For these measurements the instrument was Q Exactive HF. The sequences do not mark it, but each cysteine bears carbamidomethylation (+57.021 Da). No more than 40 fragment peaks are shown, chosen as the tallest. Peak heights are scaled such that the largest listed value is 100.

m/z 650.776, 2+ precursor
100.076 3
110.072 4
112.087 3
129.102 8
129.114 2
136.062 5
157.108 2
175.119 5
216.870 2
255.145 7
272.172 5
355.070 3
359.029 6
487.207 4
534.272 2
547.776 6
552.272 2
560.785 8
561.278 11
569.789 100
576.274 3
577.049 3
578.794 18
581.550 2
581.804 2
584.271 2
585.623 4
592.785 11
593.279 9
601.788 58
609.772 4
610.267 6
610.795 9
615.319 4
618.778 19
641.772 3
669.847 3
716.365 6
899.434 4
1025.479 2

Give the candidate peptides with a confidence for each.
RM(ox)NS(ph)TGGQTPR
Confidence: high

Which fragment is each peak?
112.087 (immonium R-NH3), 129.114 (a1), 157.108 (y1-H2O), 175.119 (y1), 255.145 (y2-NH3), 272.172 (y2), 487.207 (b4-H3PO4), 601.788 (prec-H3PO4^2), 615.319 (y6), 618.778 (prec-CH4SO^2), 641.772 (prec-H2O^2), 716.365 (y7), 899.434 (y9-H3PO4)